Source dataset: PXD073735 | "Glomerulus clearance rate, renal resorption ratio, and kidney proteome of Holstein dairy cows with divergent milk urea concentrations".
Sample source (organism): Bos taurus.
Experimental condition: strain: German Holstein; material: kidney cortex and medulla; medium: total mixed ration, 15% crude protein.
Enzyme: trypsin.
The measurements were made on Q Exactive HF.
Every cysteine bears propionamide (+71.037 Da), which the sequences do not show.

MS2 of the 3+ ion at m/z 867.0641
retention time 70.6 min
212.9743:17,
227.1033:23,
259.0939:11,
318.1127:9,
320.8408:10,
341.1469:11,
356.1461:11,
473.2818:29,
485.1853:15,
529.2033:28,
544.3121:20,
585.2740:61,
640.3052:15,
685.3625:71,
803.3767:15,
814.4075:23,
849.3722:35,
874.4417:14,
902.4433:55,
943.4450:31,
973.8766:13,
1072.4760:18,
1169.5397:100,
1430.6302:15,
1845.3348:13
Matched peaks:
  227.1033 EP internal
  259.0939 EE internal
  318.1127 GME internal
  341.1469 PDQ internal
  356.1461 EPE internal
  473.2818 y5
  485.1853 EPEE internal
  529.2033 PGGGME internal
  585.2740 y11^2
  640.3052 PDQWI internal
  685.3625 y7
  803.3767 b6
  814.4075 y8
  849.3722 y17^2
  874.4417 a7
  902.4433 b7
  943.4450 y9
  1072.4760 y10
  1169.5397 y11
  1430.6302 b13
Top hit: YPDQWIVPGGGMEPEEEPDGAAVR
Confidence in the match: 0.90
Modifications: none | Calculated mass: 2598.1697 Da | Precursor error: +0.3 ppm | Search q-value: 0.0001 | Measured neutral mass: 2598.170 Da | Stretches of unproven order: Y1-I6, P8-E13, P18-D19, G20-R24